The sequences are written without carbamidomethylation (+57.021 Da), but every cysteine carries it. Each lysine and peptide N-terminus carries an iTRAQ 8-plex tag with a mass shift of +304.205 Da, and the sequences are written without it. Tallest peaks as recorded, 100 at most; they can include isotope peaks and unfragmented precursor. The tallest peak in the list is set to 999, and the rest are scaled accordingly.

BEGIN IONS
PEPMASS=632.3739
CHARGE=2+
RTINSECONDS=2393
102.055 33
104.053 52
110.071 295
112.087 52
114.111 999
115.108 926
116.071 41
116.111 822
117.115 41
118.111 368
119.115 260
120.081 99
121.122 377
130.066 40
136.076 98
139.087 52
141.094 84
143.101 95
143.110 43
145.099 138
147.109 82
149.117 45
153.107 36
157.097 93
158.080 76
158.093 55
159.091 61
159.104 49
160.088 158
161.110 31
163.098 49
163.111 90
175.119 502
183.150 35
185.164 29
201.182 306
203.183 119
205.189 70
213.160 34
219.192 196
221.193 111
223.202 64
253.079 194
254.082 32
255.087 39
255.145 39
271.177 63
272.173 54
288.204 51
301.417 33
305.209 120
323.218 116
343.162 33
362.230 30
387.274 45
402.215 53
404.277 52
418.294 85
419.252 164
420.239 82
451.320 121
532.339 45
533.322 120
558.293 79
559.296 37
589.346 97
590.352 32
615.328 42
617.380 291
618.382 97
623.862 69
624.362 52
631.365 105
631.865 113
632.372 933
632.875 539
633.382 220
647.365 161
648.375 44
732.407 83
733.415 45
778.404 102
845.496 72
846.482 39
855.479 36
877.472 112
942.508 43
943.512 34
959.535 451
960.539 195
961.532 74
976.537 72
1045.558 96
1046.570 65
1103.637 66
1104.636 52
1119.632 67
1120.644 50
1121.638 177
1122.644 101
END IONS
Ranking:
1) NIDMVVIR: 99%
Molecular formula: C48[13C]7H98N15[15N]O15S | Calculated monoisotopic mass: 1262.7323 Da | Bonds covered: 7 of 7 | Protein: Isocitrate dehydrogenase [NAD] subunit, mitochondrial (C7M84_003030, A0A3R7MBI9) | Location: 157-164 | Measured neutral mass: 1262.733 Da
Fragment annotation:
175.119 → y1 +R
288.204 → y2 +I
387.274 → y3 +V
617.380 → y5 +MV
732.407 → y6 +D
845.496 → y7 +I
419.252 → b1 +N
532.339 → b2 +I
647.365 → b3 +D
778.404 → b4 +M
877.472 → b5 +V
976.537 → b6 +V
158.093 → y1-NH3
271.177 → y2-NH3
959.535 → b6-NH3
623.862 → p-NH3++
632.372 → p++
104.053 → immonium M
112.087 → immonium R-NH3
114.111 → tag reporter
115.108 → tag reporter
116.111 → tag reporter
117.115 → tag reporter
118.111 → tag reporter
119.115 → tag reporter
121.122 → tag reporter
618.382 → y5 iso1
624.362 → p-NH3++ iso1
632.875 → p++ iso1
633.382 → p++ iso2
733.415 → y6 iso1
960.539 → b6-NH3 iso1

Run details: Species of origin: Penaeus vannamei. Enzyme: trypsin. Source instrument: Q Exactive HF.